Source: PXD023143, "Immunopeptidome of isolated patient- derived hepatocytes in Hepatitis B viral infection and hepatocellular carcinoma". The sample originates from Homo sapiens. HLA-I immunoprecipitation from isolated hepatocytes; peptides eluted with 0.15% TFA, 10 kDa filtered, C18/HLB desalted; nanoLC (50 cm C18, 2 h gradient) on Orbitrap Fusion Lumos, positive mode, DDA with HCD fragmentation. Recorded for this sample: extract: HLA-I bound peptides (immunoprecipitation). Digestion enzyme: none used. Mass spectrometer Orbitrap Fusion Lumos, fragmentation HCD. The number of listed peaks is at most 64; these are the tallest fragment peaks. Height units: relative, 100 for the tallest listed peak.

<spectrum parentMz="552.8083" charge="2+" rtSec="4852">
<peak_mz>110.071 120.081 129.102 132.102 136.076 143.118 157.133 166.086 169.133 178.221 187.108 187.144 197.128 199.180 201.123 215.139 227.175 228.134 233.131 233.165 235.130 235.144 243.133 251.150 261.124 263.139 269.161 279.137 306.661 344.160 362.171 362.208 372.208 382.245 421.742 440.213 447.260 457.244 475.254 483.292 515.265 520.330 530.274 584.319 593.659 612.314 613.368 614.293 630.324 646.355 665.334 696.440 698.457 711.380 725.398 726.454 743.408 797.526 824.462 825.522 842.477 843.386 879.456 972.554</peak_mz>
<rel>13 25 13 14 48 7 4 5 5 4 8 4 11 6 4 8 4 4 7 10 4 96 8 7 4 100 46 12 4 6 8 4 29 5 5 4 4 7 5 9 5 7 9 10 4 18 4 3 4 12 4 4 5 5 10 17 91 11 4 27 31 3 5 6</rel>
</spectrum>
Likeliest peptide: YVVPYTIHL
Chance of being right: 99%
Elemental formula: C55H81N11O13
Calculated monoisotopic mass: 1103.6015 Da
Precursor mass error: +0.5 ppm
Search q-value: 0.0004
Protein match: Sister chromatid cohesion protein PDS5 homolog B (PDS5B, Q9NTI5)
Measured neutral mass: 1103.602 Da
Peak identities: y1+ at 132.102 | y2+ at 269.161 | y3+ at 382.245 | y4+ at 483.292 | y5+ at 646.355 | y6+ at 743.408 | y6++ at 372.208 | y7+ at 842.477 | y7++ at 421.742 | b2+ at 263.139 | b3+ at 362.208 | y2-H2O+ at 251.150 | y6-H2O+ at 725.398 | y7-H2O+ at 824.462 | a2+ at 235.144 | VP-CO internal at 169.133 | TI-CO internal at 187.144 | VP internal at 197.128 | TI internal at 215.139 | PY-CO internal at 233.131 | PY internal at 261.124 | PYT-H2O internal at 344.160 | PYT internal at 362.171 | PYTI internal at 475.254 | PYTIH internal at 612.314 | H immonium at 110.071 | Y immonium at 136.076